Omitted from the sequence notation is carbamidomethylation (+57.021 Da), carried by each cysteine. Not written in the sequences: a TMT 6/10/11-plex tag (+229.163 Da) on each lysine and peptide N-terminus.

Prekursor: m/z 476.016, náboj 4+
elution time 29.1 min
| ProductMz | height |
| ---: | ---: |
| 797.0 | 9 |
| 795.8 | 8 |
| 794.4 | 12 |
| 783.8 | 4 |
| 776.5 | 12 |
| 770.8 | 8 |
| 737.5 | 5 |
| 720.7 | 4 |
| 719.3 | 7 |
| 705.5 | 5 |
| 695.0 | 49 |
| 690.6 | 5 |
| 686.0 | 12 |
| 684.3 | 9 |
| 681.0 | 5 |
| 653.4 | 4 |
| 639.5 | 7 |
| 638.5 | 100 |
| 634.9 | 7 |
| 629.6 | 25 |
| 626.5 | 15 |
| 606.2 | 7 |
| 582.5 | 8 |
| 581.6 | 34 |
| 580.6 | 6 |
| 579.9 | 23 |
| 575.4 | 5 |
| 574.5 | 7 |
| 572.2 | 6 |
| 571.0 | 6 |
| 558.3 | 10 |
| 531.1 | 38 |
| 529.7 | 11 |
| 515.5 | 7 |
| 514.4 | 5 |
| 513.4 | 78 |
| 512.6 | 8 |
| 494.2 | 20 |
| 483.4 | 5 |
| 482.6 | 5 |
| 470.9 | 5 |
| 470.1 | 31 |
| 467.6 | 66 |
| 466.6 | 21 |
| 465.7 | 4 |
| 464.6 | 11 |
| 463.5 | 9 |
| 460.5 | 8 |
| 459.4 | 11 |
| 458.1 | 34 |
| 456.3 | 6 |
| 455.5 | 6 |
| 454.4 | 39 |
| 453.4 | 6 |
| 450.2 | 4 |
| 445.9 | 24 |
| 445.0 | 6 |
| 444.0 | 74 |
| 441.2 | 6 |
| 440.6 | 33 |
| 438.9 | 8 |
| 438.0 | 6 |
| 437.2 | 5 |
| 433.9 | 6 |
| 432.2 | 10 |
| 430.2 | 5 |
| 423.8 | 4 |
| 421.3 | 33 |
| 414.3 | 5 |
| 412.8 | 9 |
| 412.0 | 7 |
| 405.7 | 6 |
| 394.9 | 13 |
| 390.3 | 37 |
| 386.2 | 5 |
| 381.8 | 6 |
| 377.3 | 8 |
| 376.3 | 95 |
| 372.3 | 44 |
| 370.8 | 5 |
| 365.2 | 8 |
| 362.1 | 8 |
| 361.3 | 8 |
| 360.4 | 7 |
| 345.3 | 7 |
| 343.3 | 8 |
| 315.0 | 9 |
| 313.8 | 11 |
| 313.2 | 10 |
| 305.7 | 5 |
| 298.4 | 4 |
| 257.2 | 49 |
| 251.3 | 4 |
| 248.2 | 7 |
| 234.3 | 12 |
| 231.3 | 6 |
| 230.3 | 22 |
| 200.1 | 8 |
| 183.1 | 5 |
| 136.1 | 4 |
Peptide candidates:
#1 RLEDTSETNLHK, 0.99
Formula: C75[13C]8H139N21[15N]2O27; Calculated mass: 1900.0420 Da; Cleavages seen: 8 of 11; Protein match: Ubiquinol-cytochrome c reductase complex assembly factor 5 (Uqcc5, Q8C1Q6); Position in protein: 66-77; Neutral mass: 1900.035 Da; Stretches of unproven order: R1-D4
Fragment ions: b9^2 638.5, y1 376.3, y2 513.4, b10^2 695.0, y2^2 257.2, b4^2 372.3, b7^2 531.1, b8^2 581.6, y5^2 421.3, y8^2 579.9, b6^2 466.6, y3 626.5, b10-H2O^2 686.0, y3^2 313.8, y7^2 529.7, y1 M+1 377.3, y2 M+1 514.4

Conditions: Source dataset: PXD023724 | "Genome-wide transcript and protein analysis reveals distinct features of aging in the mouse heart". Sample source (organism): Mus musculus. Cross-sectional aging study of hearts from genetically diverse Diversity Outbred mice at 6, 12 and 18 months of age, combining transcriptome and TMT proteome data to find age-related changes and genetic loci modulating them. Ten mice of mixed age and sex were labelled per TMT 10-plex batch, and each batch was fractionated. Sample conditions: strain: Diversity Outbred; material: heart; mixed in run: 10 mice of ages 6, 12 and 18 months, both sexes. Digestion enzyme: trypsin. MS2 spectra: CID, acquired on Orbitrap Fusion. Fragment m/z values are accurate only to about 0.5.